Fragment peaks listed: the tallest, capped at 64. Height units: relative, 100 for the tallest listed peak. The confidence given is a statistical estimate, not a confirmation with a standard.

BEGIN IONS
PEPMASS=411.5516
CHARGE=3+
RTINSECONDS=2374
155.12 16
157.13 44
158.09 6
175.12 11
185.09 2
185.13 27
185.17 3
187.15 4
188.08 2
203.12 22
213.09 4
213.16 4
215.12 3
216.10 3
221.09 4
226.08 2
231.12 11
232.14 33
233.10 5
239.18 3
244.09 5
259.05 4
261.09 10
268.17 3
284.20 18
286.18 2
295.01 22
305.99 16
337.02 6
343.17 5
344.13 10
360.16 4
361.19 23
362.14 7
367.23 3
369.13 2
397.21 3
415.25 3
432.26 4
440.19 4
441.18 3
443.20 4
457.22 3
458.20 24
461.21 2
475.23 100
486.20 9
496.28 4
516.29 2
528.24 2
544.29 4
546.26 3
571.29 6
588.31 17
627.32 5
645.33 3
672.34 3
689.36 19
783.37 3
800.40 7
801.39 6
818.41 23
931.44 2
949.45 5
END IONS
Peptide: ALVMETLNEGR
How sure: 0.99
Modified residues: none
Chemical formula: C51H89N15O18S
Monoisotopic mass: 1231.6231 Da
Error: +8.0 ppm
Explained intensity: 77%
Cleavages seen: 9 of 10
Source protein: RUS family member 1 (RUSF1, Q96GQ5)
Residues: 281-291
Species: Homo sapiens
Measured neutral mass: 1231.633 Da
Order not shown by the fragments: A1-L2
Peak annotations: 475.23 [y4], 157.13 [a2], 232.14 [y2], 185.13 [b2], 458.20 [y4-NH3], 361.19 [y3], 818.41 [y7], 203.12 [internal VM-CO], 689.36 [y6], 284.20 [b3], 588.31 [y5], 175.12 [y1], 231.12 [internal VM], 344.13 [internal MET-H2O], 261.09 [internal ME], 800.40 [y7-H2O], 362.14 [internal MET], 158.09 [y1-NH3], 571.29 [y5-NH3], 949.45 [y8], 233.10 [internal ME-CO], 343.17 [y3-H2O], 244.09 [internal NE], 627.32 [b6-H2O], 360.16 [internal VME], 544.29 [b5], 213.16 [internal LV], 215.12 [y2-NH3], 645.33 [b6], 672.34 [y6-NH3], 457.22 [y4-H2O], 185.17 [internal LV-CO], 216.10 [internal NE-CO], 931.44 [y8-H2O], 461.21 [internal VMET], 516.29 [a5], 226.08 [internal NE-H2O]

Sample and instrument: Sample from Homo sapiens. Proteins were digested with trypsin. Ion dissociation was performed by HCD.